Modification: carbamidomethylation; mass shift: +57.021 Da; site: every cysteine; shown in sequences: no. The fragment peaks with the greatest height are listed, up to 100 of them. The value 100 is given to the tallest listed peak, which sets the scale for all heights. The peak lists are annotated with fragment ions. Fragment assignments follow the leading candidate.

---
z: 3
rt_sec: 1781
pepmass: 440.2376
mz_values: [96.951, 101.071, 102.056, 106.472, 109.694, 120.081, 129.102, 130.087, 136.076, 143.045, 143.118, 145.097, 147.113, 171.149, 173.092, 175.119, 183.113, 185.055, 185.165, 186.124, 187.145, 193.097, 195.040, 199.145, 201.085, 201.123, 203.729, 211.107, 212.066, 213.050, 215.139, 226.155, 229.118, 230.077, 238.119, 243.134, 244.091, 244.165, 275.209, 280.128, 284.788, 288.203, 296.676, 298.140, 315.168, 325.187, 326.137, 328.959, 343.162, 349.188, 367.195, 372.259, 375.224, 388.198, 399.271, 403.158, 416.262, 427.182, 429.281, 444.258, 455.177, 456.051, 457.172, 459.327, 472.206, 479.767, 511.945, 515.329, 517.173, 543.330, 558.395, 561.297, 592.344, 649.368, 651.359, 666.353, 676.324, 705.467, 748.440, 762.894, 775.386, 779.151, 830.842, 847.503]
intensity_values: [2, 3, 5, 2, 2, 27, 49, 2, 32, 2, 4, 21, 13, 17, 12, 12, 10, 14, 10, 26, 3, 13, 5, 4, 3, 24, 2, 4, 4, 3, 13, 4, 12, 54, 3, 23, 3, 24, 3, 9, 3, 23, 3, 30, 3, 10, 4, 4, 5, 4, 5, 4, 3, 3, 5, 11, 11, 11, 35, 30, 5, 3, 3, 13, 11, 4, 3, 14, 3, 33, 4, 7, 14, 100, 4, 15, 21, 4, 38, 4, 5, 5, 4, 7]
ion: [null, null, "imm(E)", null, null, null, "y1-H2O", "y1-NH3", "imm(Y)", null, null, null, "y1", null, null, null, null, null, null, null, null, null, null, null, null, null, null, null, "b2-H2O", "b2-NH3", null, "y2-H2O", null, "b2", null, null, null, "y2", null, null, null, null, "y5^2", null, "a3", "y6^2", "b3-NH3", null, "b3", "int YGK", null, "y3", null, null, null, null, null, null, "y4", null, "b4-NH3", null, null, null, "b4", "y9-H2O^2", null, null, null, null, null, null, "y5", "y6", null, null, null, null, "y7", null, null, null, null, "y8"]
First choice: DNIEVVGYGKPK
Estimated confidence: 0.99
Formula: C59H95N15O19
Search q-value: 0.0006
Observed mass: 1317.691 Da
Residues whose order the peaks leave open: D1-N2

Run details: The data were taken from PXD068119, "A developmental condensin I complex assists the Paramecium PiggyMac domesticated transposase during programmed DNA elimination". The biological source of the sample is Paramecium tetraurelia. The study asks how the Paramecium PiggyMac (Pgm) domesticated transposase and its PgmL partners are targeted during programmed DNA elimination. Proximity labelling proteomes of Pgm and PgmL4a revealed condensin I subunits, and immunoprecipitations of a developmental condensin tested its physical links to the cleavage machinery. Cleaved with trypsin. What were the spectra measured on? timsTOF Pro 2.